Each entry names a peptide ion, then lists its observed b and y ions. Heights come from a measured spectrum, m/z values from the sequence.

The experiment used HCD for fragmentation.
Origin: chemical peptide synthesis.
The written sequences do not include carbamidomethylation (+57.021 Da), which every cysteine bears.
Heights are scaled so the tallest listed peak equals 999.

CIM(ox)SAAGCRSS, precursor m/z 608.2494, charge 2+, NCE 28
[274.1220,539] (b2)
[349.1830,53] (y3)
[421.1574,357] (b3)
[471.6920,119] (y9(2+))
[508.1894,95] (b4)
[509.2137,56] (y4)
[512.2121,42] (b9(2+))
[528.2341,57] (y10(2+))
[566.2351,569] (y5)
[579.2265,61] (b5)
[637.2722,875] (y6)
[650.2637,50] (b6)
[708.3093,339] (y7)
[795.3414,866] (y8)
[942.3768,999] (y9)

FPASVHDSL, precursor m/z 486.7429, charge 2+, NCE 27
[110.0706,11] (immonium H)
[132.1019,41] (y1)
[219.1339,48] (y2)
[245.1284,102] (b2)
[316.1656,23] (b3)
[320.1661,17] (b6(2+))
[334.1609,15] (y3)
[364.6823,5] (y7(2+))
[377.6796,78] (b7(2+))
[403.1976,6] (b4)
[413.2087,999] (y8(2+))
[421.1956,87] (b8(2+))
[471.2198,109] (y4)
[502.2660,7] (b5)
[570.2882,26] (y5)
[639.3250,34] (b6)
[657.3203,120] (y6)
[728.3574,355] (y7)
[754.3519,27] (b7)
[825.4101,231] (y8)
[841.3839,12] (b8)

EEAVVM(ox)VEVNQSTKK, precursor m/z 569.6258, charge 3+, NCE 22
[147.1128,7] (y1)
[259.0925,32] (b2)
[330.1296,10] (b3)
[353.1981,4] (y6(2+))
[402.7323,5] (y7(2+))
[429.1980,3] (b4)
[463.2875,2] (y4)
[467.2536,16] (y8(2+))
[516.7878,45] (y9(2+))
[528.2664,2] (b5)
[590.3055,234] (y10(2+))
[639.8397,999] (y11(2+))
[675.3018,3] (b6)
[689.3740,194] (y12(2+))
[705.3890,9] (y6)
[724.8925,273] (y13(2+))
[789.4138,10] (y14(2+))
[804.4574,9] (y7)
[933.5000,11] (y8)
[1032.5684,11] (y9)
[1179.6038,2] (y10)

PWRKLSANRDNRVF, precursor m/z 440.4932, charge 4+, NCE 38
[166.0863,258] (y1)
[265.1547,19] (y2)
[284.1393,61] (b2)
[284.6714,22] (b4(2+))
[341.2134,28] (b5(2+))
[403.7170,67] (y6(2+))
[408.8914,25] (b10(3+))
[420.2480,15] (b7(2+))
[421.2558,24] (y3)
[440.5775,60] (y11(3+))
[446.9057,46] (b11(3+))
[460.7385,22] (y7(2+))
[492.6112,70] (y12(3+))
[496.2570,83] (y8(2+))
[535.2987,307] (y4)
[539.7731,316] (y9(2+))
[554.6376,999] (y13(3+))
[568.3354,47] (b4)
[596.3151,118] (y10(2+))
[612.8334,22] (b10(2+))
[650.3256,90] (y5)
[660.3625,202] (y11(2+))

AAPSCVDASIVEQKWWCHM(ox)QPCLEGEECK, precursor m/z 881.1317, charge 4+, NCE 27
[143.0815,545] (b2)
[147.1128,227] (y1)
[307.1435,502] (y2)
[436.1860,124] (y3)
[487.1969,107] (b5)
[561.2337,535] (y9(2+))
[622.2501,376] (y5)
[751.2927,250] (y6)
[767.3102,128] (y12(2+))
[864.3768,447] (y7)
[979.4205,469] (y23(3+))
[1033.4048,272] (y15(2+))
[1065.7869,227] (y25(3+))
[1094.7976,453] (y26(3+))
[1097.4523,246] (y16(2+))
[1121.4602,999] (y9)
[1226.0029,203] (y18(2+))
[1275.5371,217] (y19(2+))
[1468.6272,211] (y23(2+))

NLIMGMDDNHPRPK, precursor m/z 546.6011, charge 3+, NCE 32
[147.1128,77] (y1)
[228.1343,401] (b2)
[244.1656,177] (y2)
[341.2183,293] (b3)
[374.7143,19] (y6(2+))
[432.2278,30] (y7(2+))
[489.7412,63] (y8(2+))
[497.3195,636] (y4)
[555.2615,96] (y9(2+))
[583.7722,596] (y10(2+))
[634.3784,134] (y5)
[649.2924,999] (y11(2+))
[705.8345,540] (y12(2+))
[748.4213,149] (y6)
[762.3765,27] (y13(2+))
[863.4482,67] (y7)
[978.4752,161] (y8)
[1166.5371,213] (y10)

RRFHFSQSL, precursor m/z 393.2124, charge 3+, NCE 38
[110.0706,493] (immonium H)
[132.1019,703] (y1)
[157.1084,59] (b2(2+))
[219.1339,226] (y2)
[230.6426,19] (b3(2+))
[299.1721,999] (b4(2+))
[313.2095,92] (b2)
[372.7063,285] (b5(2+))
[416.2223,495] (b6(2+))
[460.2779,125] (b3)
[480.2516,303] (b7(2+))
[597.3369,159] (b4)
[744.4052,37] (b5)
[831.4373,39] (b6)
[959.4958,26] (b7)

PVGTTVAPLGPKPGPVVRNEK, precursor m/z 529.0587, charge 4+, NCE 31
[147.1128,126] (y1)
[197.1284,272] (b2)
[254.1499,94] (b3)
[355.1976,78] (b4)
[426.5823,33] (y12(3+))
[456.2453,90] (b5)
[496.6279,441] (y14(3+))
[498.2853,153] (y9(2+))
[520.3070,203] (y15(3+))
[553.3298,32] (y16(3+))
[555.3137,122] (b6)
[587.0123,61] (y17(3+))
[610.8591,157] (y11(2+))
[620.6949,36] (y18(3+))
[626.3508,131] (b7)
[639.3699,287] (y12(2+))
[639.7021,112] (y19(3+))
[645.3679,35] (y5)
[695.9119,120] (y13(2+))
[744.4363,999] (y6)
[744.4383,999] (y14(2+))
[779.9568,418] (y15(2+))
[829.4910,118] (y16(2+))
[880.0149,79] (y17(2+))
[959.0494,30] (y19(2+))
[995.5632,89] (y9)

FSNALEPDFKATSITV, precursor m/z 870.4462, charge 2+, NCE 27
[118.0863,22] (y1)
[219.1339,454] (y2)
[235.1077,60] (b2)
[332.2180,18] (y3)
[349.1506,266] (b3)
[419.2500,16] (y4)
[420.1878,545] (b4)
[520.2977,8] (y5)
[533.2719,245] (b5)
[539.7926,15] (y10(2+))
[575.2824,10] (b10(2+))
[604.3139,6] (y11(2+))
[610.8010,9] (b11(2+))
[661.3248,42] (b12(2+))
[662.3144,327] (b6)
[704.8408,47] (b13(2+))
[719.4298,53] (y7)
[759.3672,8] (b7)
[761.3828,39] (b14(2+))
[811.9067,50] (b15(2+))
[866.4982,112] (y8)
[981.5251,28] (y9)
[1021.4625,26] (b9)
[1078.5779,999] (y10)
[1149.5575,8] (b10)
[1207.6205,286] (y11)
[1220.5946,27] (b11)
[1320.7046,132] (y12)
[1391.7417,49] (y13)
[1408.6743,59] (b13)
[1521.7584,50] (b14)

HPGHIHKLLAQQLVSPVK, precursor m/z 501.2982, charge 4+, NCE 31
[147.1128,283] (y1)
[235.1190,440] (b2)
[246.1812,90] (y2)
[292.1404,80] (b3)
[340.1748,27] (b6(2+))
[343.2340,841] (y3)
[368.8857,84] (b10(3+))
[404.2223,56] (b7(2+))
[411.5719,194] (b11(3+))
[429.1993,99] (b4)
[430.2660,960] (y4)
[454.2581,101] (b12(3+))
[460.7643,70] (b8(2+))
[517.3063,150] (b9(2+))
[529.3344,999] (y5)
[542.2834,163] (b5)
[552.8249,125] (b10(2+))
[616.8542,250] (b11(2+))
[642.4185,604] (y6)
[679.3423,120] (b6)
[680.8835,189] (b12(2+))
[737.4255,27] (b13(2+))
[770.4771,185] (y7)

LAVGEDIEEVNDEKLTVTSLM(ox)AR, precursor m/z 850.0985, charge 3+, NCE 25
[175.1190,31] (y1)
[185.1284,593] (b2)
[284.1969,113] (b3)
[341.2183,70] (b4)
[393.1915,19] (y3)
[470.2609,52] (b5)
[506.2755,43] (y4)
[568.3288,57] (y10(2+))
[585.2878,63] (b6)
[593.3076,94] (y5)
[632.8501,62] (y11(2+))
[690.3636,29] (y12(2+))
[694.3552,270] (y6)
[698.3719,74] (b7)
[747.3851,147] (y13(2+))
[793.4236,150] (y7)
[796.9193,150] (y14(2+))
[827.4146,55] (b8)
[827.9122,46] (b15(2+))
[861.4406,225] (y15(2+))
[878.4360,39] (b16(2+))
[894.4713,188] (y8)
[925.9619,417] (y16(2+))
[956.4571,27] (b9)
[982.5039,184] (y17(2+))
[1007.5554,106] (y9)
[1040.0173,369] (y18(2+))
[1104.5387,145] (y19(2+))
[1133.0494,999] (y20(2+))
[1135.6504,33] (y10)
[1182.5836,365] (y21(2+))
[1218.1022,66] (y22(2+))
[1264.6930,32] (y11)

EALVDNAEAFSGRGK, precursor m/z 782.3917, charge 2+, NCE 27
[147.1128,21] (y1)
[201.0870,436] (b2)
[204.1343,40] (y2)
[314.1711,613] (b3)
[360.2354,20] (y3)
[413.2395,114] (b4)
[417.2568,129] (y4)
[461.7407,8] (y9(2+))
[504.2889,259] (y5)
[518.7621,132] (y10(2+))
[528.2664,73] (b5)
[576.2756,160] (y11(2+))
[625.8098,393] (y12(2+))
[642.3093,43] (b6)
[651.3573,304] (y6)
[680.8282,8] (b13(2+))
[682.3519,450] (y13(2+))
[709.3389,10] (b14(2+))
[713.3464,69] (b7)
[717.8704,141] (y14(2+))
[722.3944,438] (y7)
[842.3890,35] (b8)
[851.4370,460] (y8)
[913.4261,25] (b9)
[922.4741,304] (y9)
[1036.5171,410] (y10)
[1060.4945,10] (b10)
[1151.5439,999] (y11)
[1250.6124,368] (y12)
[1360.6492,33] (b13)
[1363.6964,61] (y13)
[1417.6707,21] (b14)
[1434.7335,7] (y14)

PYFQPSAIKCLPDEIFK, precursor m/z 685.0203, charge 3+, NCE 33
[147.1128,547] (y1)
[261.1234,868] (b2)
[294.1812,539] (y2)
[407.2653,93] (y3)
[408.1918,283] (b3)
[536.2504,384] (b4)
[575.3022,162] (y9(2+))
[651.3348,99] (y5)
[710.8788,110] (y12(2+))
[748.3876,844] (y6)
[759.4053,999] (y13(2+))
[791.3723,165] (b7)
[823.4346,154] (y14(2+))
[896.9688,307] (y15(2+))
[904.4564,161] (b8)
[978.5004,170] (y16(2+))
[1021.5023,558] (y8)
[1149.5973,353] (y9)
[1262.6813,122] (y10)
[1517.8032,202] (y13)